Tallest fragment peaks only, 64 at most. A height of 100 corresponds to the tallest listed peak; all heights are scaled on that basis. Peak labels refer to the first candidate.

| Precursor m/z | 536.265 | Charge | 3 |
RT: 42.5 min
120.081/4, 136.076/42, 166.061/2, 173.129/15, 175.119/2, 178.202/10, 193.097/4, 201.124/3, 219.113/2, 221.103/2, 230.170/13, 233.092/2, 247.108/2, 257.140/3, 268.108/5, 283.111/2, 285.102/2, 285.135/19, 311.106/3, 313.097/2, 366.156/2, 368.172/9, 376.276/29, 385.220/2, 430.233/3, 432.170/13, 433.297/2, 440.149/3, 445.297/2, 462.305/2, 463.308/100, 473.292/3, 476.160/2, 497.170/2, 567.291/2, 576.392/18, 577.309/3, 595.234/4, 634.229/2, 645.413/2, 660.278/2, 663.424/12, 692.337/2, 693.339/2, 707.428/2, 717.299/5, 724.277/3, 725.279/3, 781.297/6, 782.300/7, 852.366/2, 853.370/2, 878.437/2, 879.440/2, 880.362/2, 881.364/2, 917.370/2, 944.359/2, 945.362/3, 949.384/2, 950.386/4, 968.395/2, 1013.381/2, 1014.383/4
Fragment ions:
- 120.081: imm F
- 136.076: imm Y
- 173.129: int(SL-28)
- 201.124: int(SL)
- 230.170: tag ion
- 257.140: a2
- 283.111: int(M(ox)Y-28)
- 285.102: int(HM(ox))
- 285.135: b2
- 311.106: int(M(ox)Y)
- 368.172: b3-64
- 376.276: y1
- 432.170: b3
- 440.149: int(M(ox)YE)
- 445.297: y2-18
- 463.308: y2
- 497.170: int(M(ox)YEG)
- 576.392: y3
- 595.234: b4
- 645.413: y4-18
- 660.278: b5-64
- 663.424: y4
- 717.299: b6-64
- 724.277: b5
- 781.297: b6
- 880.362: b7-64
- 944.359: b7
- 1013.381: b8-18
Candidate: FHM(ox)YEGYSLSK(tmt) - firm, 99%
Chemical formula: C71[13C]4H108N15[15N]O21S
Calculated monoisotopic mass: 1605.7700 Da
Matched intensity: 77%
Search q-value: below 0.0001
Observed mass: 1605.773 Da

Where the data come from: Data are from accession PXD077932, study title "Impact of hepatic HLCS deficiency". organism=Mus musculus. Recorded for this sample: run type: fraction series; material: liver; genotype: Hlcs floxed; time: 24 h fasted; tmt mix: eGFP-injected control and iCre-injected Hlcs liver knockout; fraction: 13. Digestion enzyme: trypsin. Instrument: Orbitrap Fusion Lumos; fragmentation: HCD.